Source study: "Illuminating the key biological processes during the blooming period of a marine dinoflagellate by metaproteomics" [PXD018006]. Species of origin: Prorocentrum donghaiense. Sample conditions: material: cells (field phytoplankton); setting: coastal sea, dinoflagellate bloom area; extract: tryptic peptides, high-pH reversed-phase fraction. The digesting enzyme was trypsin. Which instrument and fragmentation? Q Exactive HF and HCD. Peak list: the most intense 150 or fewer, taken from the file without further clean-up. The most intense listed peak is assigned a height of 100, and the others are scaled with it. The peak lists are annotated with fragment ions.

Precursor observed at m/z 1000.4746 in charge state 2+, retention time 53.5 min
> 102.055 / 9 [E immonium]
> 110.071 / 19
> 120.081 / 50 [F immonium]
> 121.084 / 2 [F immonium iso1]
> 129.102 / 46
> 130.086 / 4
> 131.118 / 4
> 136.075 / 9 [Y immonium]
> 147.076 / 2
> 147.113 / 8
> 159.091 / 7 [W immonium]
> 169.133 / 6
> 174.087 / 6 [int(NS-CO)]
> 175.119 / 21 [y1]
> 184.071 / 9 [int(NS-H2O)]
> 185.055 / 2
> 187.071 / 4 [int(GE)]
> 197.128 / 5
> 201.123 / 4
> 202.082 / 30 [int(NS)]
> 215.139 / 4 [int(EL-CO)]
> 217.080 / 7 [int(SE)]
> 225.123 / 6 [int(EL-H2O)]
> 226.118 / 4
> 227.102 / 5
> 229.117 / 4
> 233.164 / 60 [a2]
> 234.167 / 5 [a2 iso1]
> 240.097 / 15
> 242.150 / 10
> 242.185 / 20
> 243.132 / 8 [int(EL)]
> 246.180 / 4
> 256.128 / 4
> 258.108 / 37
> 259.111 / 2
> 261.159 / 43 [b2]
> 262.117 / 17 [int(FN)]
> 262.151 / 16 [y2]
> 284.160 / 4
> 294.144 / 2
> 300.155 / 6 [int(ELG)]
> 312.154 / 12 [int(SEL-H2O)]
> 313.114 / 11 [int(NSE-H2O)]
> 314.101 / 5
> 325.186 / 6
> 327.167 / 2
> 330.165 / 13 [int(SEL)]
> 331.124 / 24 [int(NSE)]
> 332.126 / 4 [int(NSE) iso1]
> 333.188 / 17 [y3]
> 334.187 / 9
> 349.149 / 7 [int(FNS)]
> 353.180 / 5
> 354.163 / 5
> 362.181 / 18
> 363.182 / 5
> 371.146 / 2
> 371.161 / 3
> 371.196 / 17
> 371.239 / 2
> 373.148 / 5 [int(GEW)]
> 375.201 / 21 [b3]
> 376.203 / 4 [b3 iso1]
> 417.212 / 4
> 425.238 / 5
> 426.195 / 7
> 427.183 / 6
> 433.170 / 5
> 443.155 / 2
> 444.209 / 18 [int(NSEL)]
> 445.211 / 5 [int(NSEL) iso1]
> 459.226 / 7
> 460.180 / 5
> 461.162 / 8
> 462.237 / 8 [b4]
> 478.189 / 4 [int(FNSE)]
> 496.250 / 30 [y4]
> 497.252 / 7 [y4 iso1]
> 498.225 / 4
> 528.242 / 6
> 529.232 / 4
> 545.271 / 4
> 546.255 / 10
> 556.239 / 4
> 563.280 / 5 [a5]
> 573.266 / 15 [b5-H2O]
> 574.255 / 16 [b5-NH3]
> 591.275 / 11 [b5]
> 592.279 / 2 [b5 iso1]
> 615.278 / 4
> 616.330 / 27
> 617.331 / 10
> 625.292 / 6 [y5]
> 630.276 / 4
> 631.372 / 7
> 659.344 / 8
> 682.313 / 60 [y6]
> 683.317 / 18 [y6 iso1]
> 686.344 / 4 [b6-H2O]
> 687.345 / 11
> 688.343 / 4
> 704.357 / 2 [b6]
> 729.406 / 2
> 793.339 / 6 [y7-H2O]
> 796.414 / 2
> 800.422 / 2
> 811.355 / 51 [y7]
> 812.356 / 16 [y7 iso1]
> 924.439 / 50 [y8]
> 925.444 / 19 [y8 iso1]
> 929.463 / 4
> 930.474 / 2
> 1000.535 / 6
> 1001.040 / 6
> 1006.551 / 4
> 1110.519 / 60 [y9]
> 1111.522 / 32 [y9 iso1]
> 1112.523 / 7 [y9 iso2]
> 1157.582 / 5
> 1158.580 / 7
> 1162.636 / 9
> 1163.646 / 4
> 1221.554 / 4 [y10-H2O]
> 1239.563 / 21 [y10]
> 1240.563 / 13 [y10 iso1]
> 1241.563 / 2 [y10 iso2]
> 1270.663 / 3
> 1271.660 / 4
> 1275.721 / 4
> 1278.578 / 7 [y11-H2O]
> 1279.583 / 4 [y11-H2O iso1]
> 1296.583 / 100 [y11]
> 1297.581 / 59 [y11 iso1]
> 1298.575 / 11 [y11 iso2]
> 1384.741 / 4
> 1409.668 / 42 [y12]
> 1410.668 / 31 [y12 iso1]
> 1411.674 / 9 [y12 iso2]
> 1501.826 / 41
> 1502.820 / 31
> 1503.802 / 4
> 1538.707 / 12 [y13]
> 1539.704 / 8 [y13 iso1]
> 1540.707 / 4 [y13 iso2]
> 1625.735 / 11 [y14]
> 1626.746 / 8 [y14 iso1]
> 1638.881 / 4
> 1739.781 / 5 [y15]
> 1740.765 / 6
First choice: LFNSELGEWLEGEYASR [99%]
Modifications: none; Chemical formula: C90H130N22O30; Monoisotopic mass: 1998.9323 Da; Cleavages seen: 15 of 16; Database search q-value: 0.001; Protein match: monodehydroascorbate reductase (NADH) (PCOR1329_LOCUS40689, A0ABN9TPG0); Precursor neutral mass: 1998.935 Da; Order not fixed by the main ion series: L1-F2